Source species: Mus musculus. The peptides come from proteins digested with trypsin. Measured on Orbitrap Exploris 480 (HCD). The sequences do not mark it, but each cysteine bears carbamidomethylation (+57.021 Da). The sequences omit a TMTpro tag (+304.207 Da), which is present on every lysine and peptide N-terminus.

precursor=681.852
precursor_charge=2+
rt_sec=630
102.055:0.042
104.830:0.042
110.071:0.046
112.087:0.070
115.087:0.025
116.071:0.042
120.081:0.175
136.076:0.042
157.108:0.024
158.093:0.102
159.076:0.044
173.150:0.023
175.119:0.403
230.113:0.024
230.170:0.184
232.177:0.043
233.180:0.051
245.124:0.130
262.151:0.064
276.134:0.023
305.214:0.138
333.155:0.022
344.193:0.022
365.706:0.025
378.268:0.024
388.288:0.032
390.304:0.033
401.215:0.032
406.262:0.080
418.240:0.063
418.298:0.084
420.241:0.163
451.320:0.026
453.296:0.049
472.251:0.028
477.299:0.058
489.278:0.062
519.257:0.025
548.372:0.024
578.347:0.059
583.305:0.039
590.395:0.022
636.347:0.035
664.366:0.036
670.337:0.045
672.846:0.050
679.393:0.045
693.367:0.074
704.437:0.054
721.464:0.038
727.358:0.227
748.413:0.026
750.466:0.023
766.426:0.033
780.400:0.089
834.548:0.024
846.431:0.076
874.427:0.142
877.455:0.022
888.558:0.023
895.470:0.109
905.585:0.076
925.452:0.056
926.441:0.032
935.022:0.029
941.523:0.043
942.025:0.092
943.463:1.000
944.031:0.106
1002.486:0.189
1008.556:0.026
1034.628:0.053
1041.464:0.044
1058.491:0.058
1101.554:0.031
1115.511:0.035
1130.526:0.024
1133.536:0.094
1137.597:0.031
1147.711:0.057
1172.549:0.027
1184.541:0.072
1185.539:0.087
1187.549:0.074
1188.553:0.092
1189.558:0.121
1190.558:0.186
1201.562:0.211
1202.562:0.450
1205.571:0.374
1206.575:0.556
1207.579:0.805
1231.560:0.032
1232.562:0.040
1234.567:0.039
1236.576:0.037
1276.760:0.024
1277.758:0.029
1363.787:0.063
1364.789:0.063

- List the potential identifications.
    DYSGFAGVSR, near certain

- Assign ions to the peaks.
  y(1) (175.119), y(2) (262.151), y(4) (418.240), y(5) (489.278), y(6) (636.347), y(7) (693.367), y(8) (780.400), y(9) (943.463), b(1) (420.241), b(2) (583.305), b(3) (670.337), b(4) (727.358), b(5) (874.427), b(7) (1002.486), b(8) (1101.554), y(1)-H2O (157.108), y(1)-NH3 (158.093), y(2)-NH3 (245.124), y(3)-NH3 (344.193), y(4)-NH3 (401.215), y(5)-NH3 (472.251), y(9)-H2O (925.452), y(9)-NH3 (926.441), a(5) (846.431), precursor-H2O 2+ (672.846), int(GFA) (276.134), int(GFAG) (333.155), imm(R-NH3) (112.087), imm(F) (120.081), imm(Y) (136.076), intact tag (305.214)

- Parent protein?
  Bcl-2-associated transcription factor 1 (Bclaf1, Q8K019), residues 784 to 793.

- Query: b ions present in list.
  b1, b2, b3, b4, b5, b7 and b8.

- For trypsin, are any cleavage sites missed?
  None.

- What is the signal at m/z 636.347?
  Identity of m/z 636.347: y(6) - the last 6 residues (FAGVSR), charge 1+.